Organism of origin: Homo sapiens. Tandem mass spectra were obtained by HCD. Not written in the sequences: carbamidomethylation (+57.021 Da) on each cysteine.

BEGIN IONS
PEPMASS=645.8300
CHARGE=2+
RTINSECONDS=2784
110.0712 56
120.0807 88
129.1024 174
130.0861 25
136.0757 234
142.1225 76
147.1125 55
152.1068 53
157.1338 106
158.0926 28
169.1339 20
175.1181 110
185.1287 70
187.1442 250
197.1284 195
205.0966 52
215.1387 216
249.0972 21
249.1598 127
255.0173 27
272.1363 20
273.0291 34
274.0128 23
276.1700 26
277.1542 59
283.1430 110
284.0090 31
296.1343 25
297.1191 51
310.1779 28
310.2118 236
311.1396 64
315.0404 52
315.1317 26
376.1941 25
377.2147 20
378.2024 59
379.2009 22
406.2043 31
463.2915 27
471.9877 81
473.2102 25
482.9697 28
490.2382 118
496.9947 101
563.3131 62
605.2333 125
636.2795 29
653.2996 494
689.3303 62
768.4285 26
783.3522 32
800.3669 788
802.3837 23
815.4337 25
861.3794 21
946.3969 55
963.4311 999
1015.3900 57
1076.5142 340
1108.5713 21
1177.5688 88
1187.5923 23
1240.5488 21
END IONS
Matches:
1. LTIYFYNSNR, probability 99%
Modifications: none; Molecular formula: C60H87N15O17; Theoretical neutral mass: 1289.6404 Da; Precursor error: +3.9 ppm; Matched intensity: 72%; Source protein: Signal-transducing adaptor protein 2 (STAP2, Q9UGK3); Location: 46-55; Residues whose order the peaks leave open: S8-N9
Peak identities: y7 = 963.4311 | y6 = 800.3669 | y5 = 653.2996 | y8 = 1076.5142 | a2 = 187.1442 | b3-H2O = 310.2118 | Imm-Y = 136.0757 | b2 = 215.1387 | b2-H2O = 197.1284 | internal-IY-CO = 249.1598 | y4 = 490.2382 | internal-YF-CO = 283.1430 | y1 = 175.1181 | y9 = 1177.5688 | Imm-F = 120.0807 | internal-YF = 311.1396 | internal-TIY = 378.2024 | internal-IY = 277.1542 | y7-NH3 = 946.3969 | y5-NH3 = 636.2795 | y1-NH3 = 158.0926 | y3 = 376.1941 | y4-NH3 = 473.2102 | y2-NH3 = 272.1363